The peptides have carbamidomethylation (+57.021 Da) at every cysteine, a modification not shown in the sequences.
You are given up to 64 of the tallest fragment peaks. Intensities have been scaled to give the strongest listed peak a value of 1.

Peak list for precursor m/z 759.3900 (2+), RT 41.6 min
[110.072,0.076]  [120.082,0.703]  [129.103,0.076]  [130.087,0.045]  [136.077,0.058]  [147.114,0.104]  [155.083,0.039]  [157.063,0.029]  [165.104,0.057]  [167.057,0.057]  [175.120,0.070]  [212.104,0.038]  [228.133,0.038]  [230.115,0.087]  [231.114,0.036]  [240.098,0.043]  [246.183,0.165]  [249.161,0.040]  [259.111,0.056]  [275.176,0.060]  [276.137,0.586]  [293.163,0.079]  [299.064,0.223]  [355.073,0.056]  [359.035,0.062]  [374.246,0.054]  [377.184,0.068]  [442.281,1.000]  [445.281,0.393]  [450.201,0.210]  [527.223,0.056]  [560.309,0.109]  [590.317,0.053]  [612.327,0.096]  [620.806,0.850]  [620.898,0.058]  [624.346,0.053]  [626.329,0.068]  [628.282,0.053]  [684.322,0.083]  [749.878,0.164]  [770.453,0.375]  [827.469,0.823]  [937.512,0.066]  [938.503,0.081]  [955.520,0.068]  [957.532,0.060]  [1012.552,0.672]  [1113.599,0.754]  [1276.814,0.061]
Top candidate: GAFQ[Deamidated]TGQGPLDAQVK (almost certain)
Mods: deamidation on Q4
Intensity explained: 55%
Cleavages seen: 11 of 14
Source protein: Dual E2 ubiquitin-conjugating enzyme/E3 ubiquitin-protein ligase BIRC6 (BIRC6, Q9NR09)
Order taken from the database: G1-F3, P9-L10
Ions assigned:
ion	m/z
y1	147.114
y2	246.183
y3	374.246
y4	445.281
y5	560.309
y7	770.453
y8	827.469
y9	955.520
y10	1012.552
y11	1113.599
b3	276.137
y1-H2O	129.103
y1-NH3	130.087
y9-H2O	937.512
y9-NH3	938.503
GP internal	155.083
imm. F	120.082

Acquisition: The sample comes from Homo sapiens. enzyme=trypsin. Fragmentation technique: HCD.